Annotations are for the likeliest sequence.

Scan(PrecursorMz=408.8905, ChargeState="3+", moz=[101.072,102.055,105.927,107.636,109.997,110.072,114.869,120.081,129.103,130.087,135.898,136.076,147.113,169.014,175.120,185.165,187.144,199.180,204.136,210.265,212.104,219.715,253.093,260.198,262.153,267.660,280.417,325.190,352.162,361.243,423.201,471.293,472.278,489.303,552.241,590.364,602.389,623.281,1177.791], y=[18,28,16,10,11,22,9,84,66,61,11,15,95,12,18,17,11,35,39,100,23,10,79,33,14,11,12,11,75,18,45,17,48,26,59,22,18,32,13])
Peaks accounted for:
- Q immonium, 101.072
- E immonium, 102.055
- H immonium, 110.072
- y1-H2O+, 129.103
- y1-NH3+, 130.087
- y1+, 147.113
- b4++, 212.104
- b2+, 253.093
- y2+, 260.198
- b3+, 352.162
- y3+, 361.243
- b4+, 423.201
- y4-H2O+, 471.293
- y4-NH3+, 472.278
- y4+, 489.303
- b5+, 552.241
- y5+, 602.389
- b6+, 623.281
Suggested sequence: DHVAEALQTLK (confidence 0.99)
Molecular formula: C53H89N15O18; Precursor mass error: -1.1 ppm; Intensity explained: 61%; Backbone bonds with an ion: 9 of 10; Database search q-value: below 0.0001; Measured neutral mass: 1223.650 Da; Order not fixed by the main ion series: D1-H2

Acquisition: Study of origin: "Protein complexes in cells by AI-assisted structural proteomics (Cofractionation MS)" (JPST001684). The sample was prepared from Bacillus subtilis subsp. subtilis str. 168. Experimental condition: strain: 168. enzyme=trypsin. Instrument of acquisition: Q Exactive.